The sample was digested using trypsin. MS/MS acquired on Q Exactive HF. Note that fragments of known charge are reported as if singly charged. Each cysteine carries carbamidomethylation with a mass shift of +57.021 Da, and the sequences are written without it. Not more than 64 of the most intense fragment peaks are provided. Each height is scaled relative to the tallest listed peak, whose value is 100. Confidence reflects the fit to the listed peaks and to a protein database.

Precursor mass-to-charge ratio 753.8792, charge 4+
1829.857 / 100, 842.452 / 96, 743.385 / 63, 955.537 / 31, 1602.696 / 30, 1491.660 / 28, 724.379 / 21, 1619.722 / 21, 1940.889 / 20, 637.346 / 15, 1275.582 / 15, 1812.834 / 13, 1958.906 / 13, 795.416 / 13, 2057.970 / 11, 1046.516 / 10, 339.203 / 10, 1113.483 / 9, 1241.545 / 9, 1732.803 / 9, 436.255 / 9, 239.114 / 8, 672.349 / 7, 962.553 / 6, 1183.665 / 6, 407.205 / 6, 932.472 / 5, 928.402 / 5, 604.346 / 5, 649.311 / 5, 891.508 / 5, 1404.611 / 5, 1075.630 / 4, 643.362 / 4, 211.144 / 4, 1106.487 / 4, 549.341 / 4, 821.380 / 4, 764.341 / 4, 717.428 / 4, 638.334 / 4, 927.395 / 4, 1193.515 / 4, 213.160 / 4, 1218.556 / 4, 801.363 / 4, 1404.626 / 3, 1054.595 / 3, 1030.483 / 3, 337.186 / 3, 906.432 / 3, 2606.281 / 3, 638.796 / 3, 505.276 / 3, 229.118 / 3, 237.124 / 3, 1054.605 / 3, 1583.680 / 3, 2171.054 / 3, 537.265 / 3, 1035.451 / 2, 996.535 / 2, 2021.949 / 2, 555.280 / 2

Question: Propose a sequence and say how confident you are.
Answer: THPAPPAAVIVEPIQSEGGDNHASPAFFR (99%)

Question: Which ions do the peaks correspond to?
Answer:
- int. PI, 211.144
- int. VI, 213.160
- int. VE, 229.118
- b2, 239.114
- int. APPA, 337.186
- int. PIQ, 339.203
- b4, 407.205
- int. PPAAV, 436.255
- int. PAPPAA, 505.276
- int. PPAAVI, 549.341
- int. PIQSE, 555.280
- y5, 637.346
- b7, 672.349
- y6, 724.379
- b8, 743.385
- y7, 795.416
- y15-H2O++, 801.363
- b9, 842.452
- y17-H2O++, 906.432
- y8, 932.472
- b10, 955.537
- y9, 1046.516
- b11, 1054.605
- y11, 1218.556
- y12, 1275.582
- y13, 1404.626
- y14, 1491.660
- y15-NH3, 1602.696
- y15, 1619.722
- y16, 1732.803
- y17-NH3, 1812.834
- y17, 1829.857
- y18-H2O, 1940.889
- y18, 1958.906
- y19, 2057.970
- y20, 2171.054
- y25, 2606.281

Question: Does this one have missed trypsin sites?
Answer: None were missed.